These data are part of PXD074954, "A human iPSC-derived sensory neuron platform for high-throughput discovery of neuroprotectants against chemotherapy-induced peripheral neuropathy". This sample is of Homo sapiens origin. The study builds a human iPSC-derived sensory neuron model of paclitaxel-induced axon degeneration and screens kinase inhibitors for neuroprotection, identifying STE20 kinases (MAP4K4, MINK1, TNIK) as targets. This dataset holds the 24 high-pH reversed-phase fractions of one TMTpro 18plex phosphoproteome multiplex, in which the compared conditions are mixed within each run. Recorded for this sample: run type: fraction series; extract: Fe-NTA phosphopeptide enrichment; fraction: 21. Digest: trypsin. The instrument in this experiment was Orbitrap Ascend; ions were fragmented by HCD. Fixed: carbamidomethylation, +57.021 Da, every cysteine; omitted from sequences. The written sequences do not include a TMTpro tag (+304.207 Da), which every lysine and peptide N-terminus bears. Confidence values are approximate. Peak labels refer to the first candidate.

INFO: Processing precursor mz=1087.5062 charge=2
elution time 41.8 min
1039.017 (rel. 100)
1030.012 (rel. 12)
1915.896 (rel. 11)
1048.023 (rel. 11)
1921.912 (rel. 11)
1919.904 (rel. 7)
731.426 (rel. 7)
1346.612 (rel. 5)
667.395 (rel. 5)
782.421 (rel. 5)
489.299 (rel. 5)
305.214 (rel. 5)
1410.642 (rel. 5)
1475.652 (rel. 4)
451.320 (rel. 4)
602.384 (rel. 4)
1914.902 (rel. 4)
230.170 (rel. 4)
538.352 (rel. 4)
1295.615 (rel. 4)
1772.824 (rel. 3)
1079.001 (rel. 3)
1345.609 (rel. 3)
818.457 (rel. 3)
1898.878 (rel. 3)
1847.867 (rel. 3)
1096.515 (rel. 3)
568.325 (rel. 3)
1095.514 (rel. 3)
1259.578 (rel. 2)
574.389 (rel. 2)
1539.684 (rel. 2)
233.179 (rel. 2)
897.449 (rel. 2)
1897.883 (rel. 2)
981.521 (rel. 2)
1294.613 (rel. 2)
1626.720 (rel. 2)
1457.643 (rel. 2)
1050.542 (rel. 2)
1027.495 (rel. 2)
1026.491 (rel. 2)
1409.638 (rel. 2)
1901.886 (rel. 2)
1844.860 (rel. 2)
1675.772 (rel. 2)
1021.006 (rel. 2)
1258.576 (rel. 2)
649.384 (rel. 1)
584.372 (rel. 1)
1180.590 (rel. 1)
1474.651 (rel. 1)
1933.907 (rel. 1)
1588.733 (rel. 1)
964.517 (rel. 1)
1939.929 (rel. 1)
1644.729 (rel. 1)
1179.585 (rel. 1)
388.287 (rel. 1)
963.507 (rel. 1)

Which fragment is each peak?
y1 +K: 451.320
y2 +S: 538.352
y3 +E: 667.395
y4 +D: 782.421
y5 +D: 897.449
y6 +E: 1026.491
b2 +PS: 489.299
b3 +I: 602.384
b4 +E: 731.426
b5 +S: 818.457
b6 +Y: 981.521
y3-H2O: 649.384
y7-H3PO4: 1095.514
y8-H3PO4: 1258.576
y9-H3PO4: 1345.609
y10-H3PO4: 1474.651
b3-H2O: 584.372
b6-H2O: 963.507
b7-H3PO4: 1050.542
b8-H3PO4: 1179.585
b9-H3PO4: 1294.613
b10-H3PO4: 1409.638
a3: 574.389
parent-NH3^2: 1079.001
whole tag: 305.214
y6 isotope: 1027.495
y7-H3PO4 isotope: 1096.515
b8-H3PO4 isotope: 1180.590

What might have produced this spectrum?
1. PSIESYS[Phospho]EDDESK (secure)

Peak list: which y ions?
y1, y2, y3, y4, y5 and y6.

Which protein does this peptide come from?
Adenomatous polyposis coli protein (APC, P25054), residues 981 to 993.

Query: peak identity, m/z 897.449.
m/z 897.449 = y5; the last 5 residues (DDESK), charge 1+.